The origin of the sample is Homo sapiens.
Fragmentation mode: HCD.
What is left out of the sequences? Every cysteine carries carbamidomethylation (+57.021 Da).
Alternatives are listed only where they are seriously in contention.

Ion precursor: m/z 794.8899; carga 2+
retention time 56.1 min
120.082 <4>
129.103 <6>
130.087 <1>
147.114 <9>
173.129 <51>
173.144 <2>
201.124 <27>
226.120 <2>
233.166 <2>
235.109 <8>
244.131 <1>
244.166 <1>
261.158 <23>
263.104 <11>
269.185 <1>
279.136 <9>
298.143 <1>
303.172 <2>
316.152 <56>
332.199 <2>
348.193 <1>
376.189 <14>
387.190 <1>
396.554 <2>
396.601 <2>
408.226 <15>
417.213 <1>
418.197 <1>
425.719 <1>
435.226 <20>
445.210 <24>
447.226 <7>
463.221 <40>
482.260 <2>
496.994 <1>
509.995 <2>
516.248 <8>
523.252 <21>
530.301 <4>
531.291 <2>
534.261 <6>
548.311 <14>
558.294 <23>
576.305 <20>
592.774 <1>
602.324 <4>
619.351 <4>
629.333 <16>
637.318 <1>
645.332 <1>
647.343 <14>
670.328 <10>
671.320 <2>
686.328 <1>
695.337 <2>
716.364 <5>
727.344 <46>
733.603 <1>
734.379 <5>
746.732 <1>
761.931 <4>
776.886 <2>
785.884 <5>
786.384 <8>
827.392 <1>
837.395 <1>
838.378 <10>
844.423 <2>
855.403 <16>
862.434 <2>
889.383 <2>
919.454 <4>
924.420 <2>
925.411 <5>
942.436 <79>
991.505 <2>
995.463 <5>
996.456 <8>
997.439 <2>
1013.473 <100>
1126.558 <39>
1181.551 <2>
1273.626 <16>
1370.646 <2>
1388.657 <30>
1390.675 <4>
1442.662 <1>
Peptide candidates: {"SIDFLASQGFDFNK": "confident, 99%"}
Error: +5.2 ppm
Protein: Poly(A)-specific ribonuclease PARN (PARN, O95453)
Location: 112-125
Taxon: Homo sapiens
Assigned peaks: 120.08 = Imm-F, 129.10 = y1-18, 130.09 = y1-17, 147.11 = y1, 173.13 = a2, 201.12 = b2, 235.11 = int DF-28, 244.13 = y2-17, 261.16 = y2, 263.10 = int DF, 298.14 = b3-18, 316.15 = b3, 332.20 = int FLA, 376.19 = int IDF, 408.23 = y3, 435.23 = a4, 445.21 = b4-18, 447.23 = int DFLA, 463.22 = b4, 523.25 = y4, 548.31 = a5, 558.29 = b5-18, 576.31 = b5, 619.35 = a6, 629.33 = b6-18, 637.32 = y11^2, 647.34 = b6, 670.33 = y5, 716.36 = b7-18, 727.34 = y6, 734.38 = b7, 785.88 = precursor-18^2, 786.38 = precursor-18^2+i, 837.40 = y7-18, 838.38 = y7-17, 844.42 = b8-18, 855.40 = y7, 862.43 = b8, 919.45 = b9, 924.42 = y8-18, 925.41 = y8-17, 942.44 = y8, 995.46 = y9-18, 996.46 = y9-17, 1013.47 = y9, 1126.56 = y10, 1181.55 = b11, 1273.63 = y11, 1370.65 = y12-18, 1388.66 = y12, 1442.66 = b13